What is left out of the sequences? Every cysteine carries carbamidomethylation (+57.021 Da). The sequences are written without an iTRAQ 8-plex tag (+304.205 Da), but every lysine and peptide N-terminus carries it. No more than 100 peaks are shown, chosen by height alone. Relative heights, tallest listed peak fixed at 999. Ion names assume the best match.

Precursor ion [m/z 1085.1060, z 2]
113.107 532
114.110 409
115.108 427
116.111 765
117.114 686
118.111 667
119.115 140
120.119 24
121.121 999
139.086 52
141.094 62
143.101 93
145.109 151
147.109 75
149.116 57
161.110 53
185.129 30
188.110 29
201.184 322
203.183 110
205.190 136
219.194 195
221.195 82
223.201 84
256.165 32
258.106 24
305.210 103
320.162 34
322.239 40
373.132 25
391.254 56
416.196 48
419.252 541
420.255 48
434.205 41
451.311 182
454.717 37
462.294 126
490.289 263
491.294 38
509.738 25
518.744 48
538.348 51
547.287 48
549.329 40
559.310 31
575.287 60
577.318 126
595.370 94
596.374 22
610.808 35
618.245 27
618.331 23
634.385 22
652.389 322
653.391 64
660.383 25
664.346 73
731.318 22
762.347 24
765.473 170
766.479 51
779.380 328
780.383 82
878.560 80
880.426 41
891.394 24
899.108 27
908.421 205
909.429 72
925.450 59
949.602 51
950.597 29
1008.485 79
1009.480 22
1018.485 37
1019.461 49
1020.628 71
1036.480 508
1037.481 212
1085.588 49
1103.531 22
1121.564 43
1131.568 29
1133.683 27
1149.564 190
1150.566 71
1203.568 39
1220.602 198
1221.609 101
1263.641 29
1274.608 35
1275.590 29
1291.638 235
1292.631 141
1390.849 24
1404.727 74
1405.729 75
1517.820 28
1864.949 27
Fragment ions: 451.311 y1, 538.348 y2, 595.370 y3, 652.389 y4, 765.473 y5, 878.560 y6, 949.602 y7, 1020.628 y8, 419.252 b1, 490.289 b2, 577.318 b3, 664.346 b4, 779.380 b5, 908.421 b6, 1036.480 b7, 1149.564 b8, 1220.602 b9, 1291.638 b10, 1404.727 b11, 1517.820 b12, 634.385 y4-H2O, 559.310 b3-H2O, 762.347 b5-NH3, 891.394 b6-NH3, 1019.461 b7-NH3, 1131.568 b8-H2O, 1203.568 b9-NH3, 1274.608 b10-NH3, 391.254 a1, 462.294 a2, 549.329 a3, 880.426 a6, 1008.485 a7, 1121.564 a8, 1263.641 a10, 185.129 int IA, 256.165 int IAA, 258.106 int EQ, 373.132 int DEQ, 305.210 tag ion, 113.107 reporter ion, 114.110 reporter ion, 115.108 reporter ion, 116.111 reporter ion, 117.114 reporter ion, 118.111 reporter ion, 119.115 reporter ion, 120.119 reporter ion, 121.121 reporter ion, 420.255 b1 13C, 491.294 b2 13C, 596.374 y3 13C, 653.391 y4 13C, 766.479 y5 13C, 780.383 b5 13C, 909.429 b6 13C, 950.597 y7 13C, 1009.480 a7 13C, 1037.481 b7 13C, 1150.566 b8 13C, 1221.609 b9 13C, 1292.631 b10 13C, 1405.729 b11 13C
Proposed peptides:
1. NASSDEQIAAIIGGSK: almost certain
Mods: only the fixed ones
Chemical formula: C78[13C]14H157N25[15N]2O32
Theoretical neutral mass: 2168.1898 Da
Backbone bonds with an ion: 15 of 15
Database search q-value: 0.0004
Protein's organism: Phaeodactylum tricornutum
Precursor neutral mass: 2168.197 Da
Order not shown by the fragments: none

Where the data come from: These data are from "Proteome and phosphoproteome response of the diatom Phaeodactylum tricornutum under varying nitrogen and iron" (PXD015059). Species: Phaeodactylum tricornutum. The sample: material: cells. Enzymatic digestion was performed using trypsin. MS instrument: LTQ Orbitrap Velos.